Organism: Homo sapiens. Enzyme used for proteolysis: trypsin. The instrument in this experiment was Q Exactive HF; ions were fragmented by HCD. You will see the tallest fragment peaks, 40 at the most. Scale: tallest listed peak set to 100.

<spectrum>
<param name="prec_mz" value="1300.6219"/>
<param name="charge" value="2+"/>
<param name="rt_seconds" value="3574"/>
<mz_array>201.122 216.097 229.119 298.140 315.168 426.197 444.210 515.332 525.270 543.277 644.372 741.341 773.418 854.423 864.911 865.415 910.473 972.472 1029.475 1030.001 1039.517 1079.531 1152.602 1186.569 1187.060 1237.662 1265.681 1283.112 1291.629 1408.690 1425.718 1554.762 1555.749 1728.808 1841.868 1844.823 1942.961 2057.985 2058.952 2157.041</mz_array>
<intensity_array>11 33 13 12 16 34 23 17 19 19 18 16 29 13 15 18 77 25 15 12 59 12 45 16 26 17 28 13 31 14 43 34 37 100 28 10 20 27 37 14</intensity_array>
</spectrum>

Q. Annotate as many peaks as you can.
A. {"y4": 515.332, "y5": 644.372, "y6": 773.418, "y7": 910.473, "y8": 1039.517, "y9": 1152.602, "y10": 1265.681, "y11": 1425.718, "y12": 1554.762, "y13": 1728.808, "y13(2+)": 864.911, "y14": 1841.868, "y15": 1942.961, "y16": 2057.985, "y16(2+)": 1029.475, "y17": 2157.041, "y19(2+)": 1186.569, "b2": 229.119, "b4": 444.210, "b5": 543.277, "y11-NH3": 1408.690, "b3-H2O": 298.140, "b4-H2O": 426.197, "b5-H2O": 525.270, "b7-H2O": 741.341, "b8-H2O": 854.423, "a2": 201.122, "precursor-H2O(2+)": 1291.629, "internal-SQ": 216.097, "internal-VSQ": 315.168, "y13(2+)+i": 865.415}

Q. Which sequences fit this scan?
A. EVSQVDTIC[+71.0371]EC[+57.0215]LLEHEEQVLR (prob. 90%)

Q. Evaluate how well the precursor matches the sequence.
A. The expected m/z is 1300.6202, making the error +1.3 ppm.

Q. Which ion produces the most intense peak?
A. The ion y13 gives the peak at m/z 1728.808; it corresponds to the last 13 residues (CECLLEHEEQVLR), charge 1+.

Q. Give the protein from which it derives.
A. Nuclear pore complex protein Nup133 (NUP133, Q8WUM0), residues 692 to 712.

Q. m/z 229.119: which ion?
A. mz=229.119; ion=b2; description=the first 2 residues (EV), charge 1+